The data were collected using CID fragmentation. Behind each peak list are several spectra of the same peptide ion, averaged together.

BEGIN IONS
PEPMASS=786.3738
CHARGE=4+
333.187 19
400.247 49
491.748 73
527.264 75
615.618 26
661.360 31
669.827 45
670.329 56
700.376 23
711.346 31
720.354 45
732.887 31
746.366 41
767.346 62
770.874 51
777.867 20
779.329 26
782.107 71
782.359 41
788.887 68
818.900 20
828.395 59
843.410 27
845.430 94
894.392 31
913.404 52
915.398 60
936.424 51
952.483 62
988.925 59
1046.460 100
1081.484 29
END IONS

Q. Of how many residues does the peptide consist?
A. 30 amino acid residues.

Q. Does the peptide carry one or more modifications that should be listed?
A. Yes, modified as follows: carbamidomethylation on C18.

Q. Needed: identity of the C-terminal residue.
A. The residue is lysine (K).

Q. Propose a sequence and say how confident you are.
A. PGLHGFHVHALGDTTNGC(+57.02)MSTGPHFNPVGK - 99%

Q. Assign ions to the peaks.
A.
400.247  y4+
491.748  b9++
527.264  b10++
661.360  y6+
669.827  b13++
670.329  b13++ M+1
711.346  b14-H2O++
720.354  b14++
746.366  b7+
770.874  b15++
782.107  precursor-NH3++++
782.359  b23+++
818.900  b16-H2O++
845.430  b8+
894.392  y25+++
913.404  y26+++
936.424  b18++
952.483  y9+
988.925  y19++

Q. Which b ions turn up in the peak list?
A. b7, b8, b9, b10, b13, b14, b15, b18 and b23.

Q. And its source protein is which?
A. Superoxide dismutase [Cu-Zn] 2 (SODCC.1, P11428), residues 38 to 67.

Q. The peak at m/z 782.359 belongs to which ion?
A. m/z 782.359, ion b23+++, the first 23 residues (PGLHGFHVHALGDTTNGCMSTGP), charge 3+.

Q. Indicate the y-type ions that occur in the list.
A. y4, y6, y9, y19, y25 and y26.